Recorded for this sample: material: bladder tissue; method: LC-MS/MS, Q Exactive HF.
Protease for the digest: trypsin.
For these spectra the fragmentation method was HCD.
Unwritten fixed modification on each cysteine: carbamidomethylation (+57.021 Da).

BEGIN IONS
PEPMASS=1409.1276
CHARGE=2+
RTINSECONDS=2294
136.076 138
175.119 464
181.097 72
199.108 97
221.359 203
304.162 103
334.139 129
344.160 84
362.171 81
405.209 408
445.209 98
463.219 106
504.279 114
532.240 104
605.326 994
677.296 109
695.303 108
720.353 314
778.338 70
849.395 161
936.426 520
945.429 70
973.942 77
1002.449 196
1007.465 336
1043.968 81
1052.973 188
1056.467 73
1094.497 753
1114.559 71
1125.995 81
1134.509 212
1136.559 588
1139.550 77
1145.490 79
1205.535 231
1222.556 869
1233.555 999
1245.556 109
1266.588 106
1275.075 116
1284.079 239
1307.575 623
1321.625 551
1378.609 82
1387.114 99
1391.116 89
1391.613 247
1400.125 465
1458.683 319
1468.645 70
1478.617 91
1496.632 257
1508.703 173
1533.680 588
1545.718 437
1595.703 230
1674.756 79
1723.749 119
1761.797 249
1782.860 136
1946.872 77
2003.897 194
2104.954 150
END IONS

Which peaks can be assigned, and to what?
136.076: immonium Y, 175.119: y1, 181.097: internal TP-H2O, 199.108: internal TP, 304.162: y2, 334.139: b3-H2O, 344.160: internal PTY-H2O, 362.171: internal PTY, 405.209: y3, 463.219: internal TPTY, 504.279: y4, 532.240: b5-H2O, 605.326: y5, 695.303: b6-H2O, 720.353: y6, 849.395: y7, 936.426: y8, 945.429: y17++, 973.942: y18++, 1002.449: y19++, 1007.465: y9, 1043.968: y20-H2O++, 1052.973: y20++, 1056.467: b10, 1094.497: y10, 1125.995: y21-NH3++, 1134.509: y21++, 1205.535: y11-NH3, 1222.556: y11, 1233.555: y23++, 1275.075: y24-H2O++, 1284.079: y24++, 1321.625: y12, 1400.125: prec-H2O++, 1458.683: y13, 1468.645: a14, 1478.617: b14-H2O, 1496.632: b14, 1545.718: y14, 1595.703: b15, 1674.756: y15, 1723.749: b16, 1761.797: y16, 1946.872: y18, 2003.897: y19, 2104.954: y20

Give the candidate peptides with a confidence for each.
{"YSTPTYTGGQSESHVQSASEDTVTER": 0.99}

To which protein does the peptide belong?
tRNA (guanine(27)-N(2))-dimethyltransferase (TRMT1L, Q7Z2T5), residues 691 to 716.

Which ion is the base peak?
The annotation at m/z 1233.555 is y23++, which stands for the last 23 residues (PTYTGGQSESHVQSASEDTVTER), charge 2+.